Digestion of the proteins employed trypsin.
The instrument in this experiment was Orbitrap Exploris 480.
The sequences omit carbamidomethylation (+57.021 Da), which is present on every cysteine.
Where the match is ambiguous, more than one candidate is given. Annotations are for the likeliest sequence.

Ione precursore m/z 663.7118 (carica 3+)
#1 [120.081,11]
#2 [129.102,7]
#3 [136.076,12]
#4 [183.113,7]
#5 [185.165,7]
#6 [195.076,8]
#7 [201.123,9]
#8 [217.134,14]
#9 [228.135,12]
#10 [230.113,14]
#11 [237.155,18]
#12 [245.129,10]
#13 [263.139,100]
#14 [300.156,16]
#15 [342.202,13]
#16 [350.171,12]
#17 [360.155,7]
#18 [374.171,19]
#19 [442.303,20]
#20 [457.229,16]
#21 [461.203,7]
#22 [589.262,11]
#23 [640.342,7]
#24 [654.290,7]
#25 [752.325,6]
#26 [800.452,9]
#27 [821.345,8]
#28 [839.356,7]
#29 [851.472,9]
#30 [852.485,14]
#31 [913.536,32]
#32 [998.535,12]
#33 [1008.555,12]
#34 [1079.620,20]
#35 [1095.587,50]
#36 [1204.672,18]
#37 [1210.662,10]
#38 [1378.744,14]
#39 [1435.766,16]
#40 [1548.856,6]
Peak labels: y1-18 (129.102); a2 (201.123); b3 (342.202); y6 (640.342); y8 (852.485); y11 (1079.620); y12 (1210.662); y14 (1378.744); y15 (1435.766); y16 (1548.856)
Match: IDLVIGPAMGGILVAHEVGK (strong, 90%)
Mods: none
Formula: C90H153N23O25S
Calculated monoisotopic mass: 1988.1129 Da
Precursor error: +0.4 ppm
Bonds covered: 8 of 19
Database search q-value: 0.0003
Measured neutral mass: 1988.114 Da
Order not fixed by the main ion series: I1-L3, P7-A8, G10-I12, L13-V14, A15-K20